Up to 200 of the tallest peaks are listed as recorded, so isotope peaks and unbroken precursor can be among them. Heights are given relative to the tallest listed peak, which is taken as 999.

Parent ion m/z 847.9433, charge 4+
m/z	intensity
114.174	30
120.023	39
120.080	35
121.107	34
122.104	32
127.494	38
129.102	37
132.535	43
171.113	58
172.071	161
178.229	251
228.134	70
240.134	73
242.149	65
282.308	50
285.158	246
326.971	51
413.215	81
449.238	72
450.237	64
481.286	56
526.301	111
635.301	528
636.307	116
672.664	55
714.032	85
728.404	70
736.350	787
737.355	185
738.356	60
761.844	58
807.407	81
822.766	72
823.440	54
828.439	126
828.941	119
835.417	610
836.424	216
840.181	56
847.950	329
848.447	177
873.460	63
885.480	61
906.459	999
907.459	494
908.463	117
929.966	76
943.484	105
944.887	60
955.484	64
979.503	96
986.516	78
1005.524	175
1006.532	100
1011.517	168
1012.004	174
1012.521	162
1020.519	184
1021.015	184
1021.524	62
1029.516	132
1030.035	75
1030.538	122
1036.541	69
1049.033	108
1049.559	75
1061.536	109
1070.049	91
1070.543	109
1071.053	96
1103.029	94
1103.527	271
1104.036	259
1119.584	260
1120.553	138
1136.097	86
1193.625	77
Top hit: GNIQLTNSAISDALKEIDSSVLNVAVTGETGSGK
How sure: 0.90
Runners-up: none
Calculated mass: 3387.7369 Da | Explained intensity: 63% | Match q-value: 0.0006 | Neutral mass: 3387.744 Da | Stretches of unproven order: G1-N2, T6-E16, I17-S20, V21-L22, G28-E29, T30-K34
Labelled peaks: 906.459: y10, 736.350: y8, 835.417: y9, 635.301: y7, 907.459: y10 13C, 847.950: parent++++, 1119.584: y12, 285.158: b3, 836.424: y9 13C, 737.355: y8 13C, 1021.015: b20-H2O++ 13C, 1020.519: b20-H2O++, 1005.524: y11, 172.071: b2, 1029.516: b20++, 828.439: b16++, 828.941: b16++ 13C, 908.463: y10 13C2, 636.307: y7 13C, 526.301: b5, 1070.543: b21-H2O++ 13C, 1006.532: y11 13C, 1071.053: b21-H2O++ 13C2, 1070.049: b21-H2O++, 413.215: b4, 449.238: y5, 228.134: internal NI, 242.149: internal IQ, 1021.524: b20-H2O++ 13C2, 738.356: y8 13C2, 171.113: internal VA, 129.102: y1-H2O

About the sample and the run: The biological material was derived from Mus musculus. Peptides were generated by digestion with trypsin. Spectra were recorded on Orbitrap Fusion Lumos using HCD fragmentation.